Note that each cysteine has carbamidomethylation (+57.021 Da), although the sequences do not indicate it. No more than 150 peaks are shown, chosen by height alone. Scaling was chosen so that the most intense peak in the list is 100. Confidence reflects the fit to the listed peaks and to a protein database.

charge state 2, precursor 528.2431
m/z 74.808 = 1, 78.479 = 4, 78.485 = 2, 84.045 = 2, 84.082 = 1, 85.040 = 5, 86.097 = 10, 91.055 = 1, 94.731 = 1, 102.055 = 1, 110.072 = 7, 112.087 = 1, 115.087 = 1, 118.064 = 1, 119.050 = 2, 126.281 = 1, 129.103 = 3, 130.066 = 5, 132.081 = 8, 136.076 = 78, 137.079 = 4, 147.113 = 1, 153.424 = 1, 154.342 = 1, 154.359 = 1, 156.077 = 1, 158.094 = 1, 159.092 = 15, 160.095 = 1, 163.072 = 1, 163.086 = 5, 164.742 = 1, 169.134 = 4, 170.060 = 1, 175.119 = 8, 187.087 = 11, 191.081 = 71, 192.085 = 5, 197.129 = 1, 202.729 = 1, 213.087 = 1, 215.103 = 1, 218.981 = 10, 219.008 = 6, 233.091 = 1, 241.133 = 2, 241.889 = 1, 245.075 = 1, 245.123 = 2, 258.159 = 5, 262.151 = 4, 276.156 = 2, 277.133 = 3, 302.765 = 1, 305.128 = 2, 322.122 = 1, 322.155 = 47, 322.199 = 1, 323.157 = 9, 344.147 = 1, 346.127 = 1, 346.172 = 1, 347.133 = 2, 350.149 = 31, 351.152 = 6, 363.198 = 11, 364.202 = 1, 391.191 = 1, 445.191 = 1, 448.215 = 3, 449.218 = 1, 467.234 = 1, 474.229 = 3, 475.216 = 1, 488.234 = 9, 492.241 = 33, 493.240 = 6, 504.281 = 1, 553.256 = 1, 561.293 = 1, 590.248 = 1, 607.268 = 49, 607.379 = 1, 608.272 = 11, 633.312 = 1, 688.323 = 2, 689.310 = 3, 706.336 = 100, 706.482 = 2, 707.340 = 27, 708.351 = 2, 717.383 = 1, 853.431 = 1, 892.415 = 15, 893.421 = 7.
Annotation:
84.045 → Imm-E-H2O
102.055 → Imm-E
112.087 → Imm-R-NH3
136.076 → Imm-Y
137.079 → Imm-Y iso1
158.094 → y1-NH3
159.092 → Imm-W
160.095 → Imm-W iso1
175.119 → y1
215.103 → int. VD
245.075 → int. DE
245.123 → y2-NH3
262.151 → y2
322.155 → a2
323.157 → a2 iso1
344.147 → int. VDE
346.172 → y3-NH3
350.149 → b2
351.152 → b2 iso1
363.198 → y3
364.202 → y3 iso1
445.191 → int. VDET
474.229 → y4-H2O
475.216 → y4-NH3
492.241 → y4
493.240 → y4 iso1
607.268 → y5
608.272 → y5 iso1
688.323 → y6-H2O
689.310 → y6-NH3
706.336 → y6
707.340 → y6 iso1
892.415 → y7
893.421 → y7 iso1
Likeliest peptide: YWVDETSR - 99%
Mods: none
Share of listed intensity explained: 68%
Bond coverage: 7 of 7
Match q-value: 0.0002
Species: Drosophila melanogaster
Order not fixed by the main ion series: none

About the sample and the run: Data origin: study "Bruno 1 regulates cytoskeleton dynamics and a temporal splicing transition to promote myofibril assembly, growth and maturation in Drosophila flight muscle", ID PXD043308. Species sampled: Drosophila melanogaster. Sample details: material: flight muscle. Proteolysis: trypsin. Spectra from Q Exactive HF, fragmentation method HCD.